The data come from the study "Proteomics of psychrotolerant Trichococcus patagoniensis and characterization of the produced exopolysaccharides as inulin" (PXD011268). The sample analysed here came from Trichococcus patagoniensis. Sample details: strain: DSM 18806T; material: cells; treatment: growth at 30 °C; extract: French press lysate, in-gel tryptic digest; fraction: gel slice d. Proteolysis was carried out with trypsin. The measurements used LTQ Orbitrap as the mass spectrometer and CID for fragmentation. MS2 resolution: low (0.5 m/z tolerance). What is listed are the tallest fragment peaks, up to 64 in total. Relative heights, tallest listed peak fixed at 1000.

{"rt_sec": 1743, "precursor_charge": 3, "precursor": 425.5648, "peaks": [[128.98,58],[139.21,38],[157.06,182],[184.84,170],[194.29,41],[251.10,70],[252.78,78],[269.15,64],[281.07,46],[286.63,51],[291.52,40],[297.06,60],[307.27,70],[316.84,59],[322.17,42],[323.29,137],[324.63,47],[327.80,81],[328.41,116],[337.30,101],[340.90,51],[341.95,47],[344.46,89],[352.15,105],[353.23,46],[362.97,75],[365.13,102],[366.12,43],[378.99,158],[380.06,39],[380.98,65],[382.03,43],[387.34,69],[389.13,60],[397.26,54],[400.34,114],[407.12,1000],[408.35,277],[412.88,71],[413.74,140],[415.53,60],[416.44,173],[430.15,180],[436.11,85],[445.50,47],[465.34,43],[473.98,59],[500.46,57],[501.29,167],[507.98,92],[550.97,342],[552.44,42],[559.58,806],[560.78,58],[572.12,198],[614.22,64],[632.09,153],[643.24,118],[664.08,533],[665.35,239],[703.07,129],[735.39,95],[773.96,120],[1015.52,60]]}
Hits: {"GVGMTGEAAAGLIK": "99%"}
Modifications: none; Mass error: +2.0 ppm; Explained intensity: 30%; Bonds covered: 6 of 13; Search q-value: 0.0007
Assigned peaks: 430.15 y4, 501.29 y5, 251.10 y5²⁺, 572.12 y6, 286.63 y6²⁺, 643.24 y7, 322.17 y7²⁺, 559.58 y12²⁺, 157.06 b2, 632.09 b7, 703.07 b8, 352.15 b8²⁺, 773.96 b9, 1015.52 b12, 507.98 b12²⁺